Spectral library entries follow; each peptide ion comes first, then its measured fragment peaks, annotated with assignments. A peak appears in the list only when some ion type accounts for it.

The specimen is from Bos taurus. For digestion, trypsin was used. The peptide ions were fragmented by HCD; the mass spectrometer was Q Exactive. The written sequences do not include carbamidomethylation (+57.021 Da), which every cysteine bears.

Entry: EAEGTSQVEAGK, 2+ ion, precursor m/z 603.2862
(718.372,9999) "y7"
(876.449,9760) "y9"
(275.172,6630) "y3"
(183.077,5170) "b2-H2O"
(404.214,5136) "y4"
(173.093,4306) "a2"
(503.282,4191) "y5"
(1005.486,4133) "y10"
(204.134,4116) "y2"
(187.072,3686) "EG internal"
(819.418,3091) "y8"
(201.088,2644) "b2"
(631.347,2597) "y6"
(987.475,1590) "y10-H2O"
(312.119,1540) "b3-H2O"
(470.190,1496) "b5-H2O"
(858.435,1391) "y9-H2O"
(147.113,1349) "y1"
(369.140,1005) "b4-H2O"
Confidence: near certain, 99%